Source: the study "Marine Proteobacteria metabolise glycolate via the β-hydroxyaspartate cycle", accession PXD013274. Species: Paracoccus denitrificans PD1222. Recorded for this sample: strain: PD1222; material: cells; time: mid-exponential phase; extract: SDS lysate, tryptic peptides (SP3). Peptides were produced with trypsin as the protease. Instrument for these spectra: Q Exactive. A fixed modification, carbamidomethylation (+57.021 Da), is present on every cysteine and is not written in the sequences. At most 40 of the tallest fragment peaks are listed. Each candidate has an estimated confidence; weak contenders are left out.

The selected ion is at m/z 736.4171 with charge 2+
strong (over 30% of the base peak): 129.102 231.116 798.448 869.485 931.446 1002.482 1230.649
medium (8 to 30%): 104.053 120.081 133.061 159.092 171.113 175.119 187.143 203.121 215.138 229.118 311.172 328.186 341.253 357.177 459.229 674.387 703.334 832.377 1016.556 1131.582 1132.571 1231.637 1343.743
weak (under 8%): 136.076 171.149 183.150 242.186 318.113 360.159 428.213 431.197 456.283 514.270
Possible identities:
  KLVDFAPGGEVIAR (prob. 0.99)
Modifications: none | Monoisotopic mass: 1470.8195 Da | Precursor mass error: +0.1 ppm | Neutral mass: 1470.820 Da | Order not fixed by the main ion series: P7-A13
Peak labels:
F immonium: 120.081
y1: 175.119
b2: 242.186
LVD internal: 328.186
b3: 341.253
DFAP internal: 431.197
b4: 456.283
b6: 674.387
y8: 798.448
y9: 869.485
y10: 1016.556
y11: 1131.582
y12: 1230.649
y13: 1343.743
Likely co-fragmented peptide: LGADLAVEEGAEAAR (2+, m/z 736.38): b2 171.113, b4 357.177, y7 703.334, y8 832.377, y9 931.446, y10 1002.482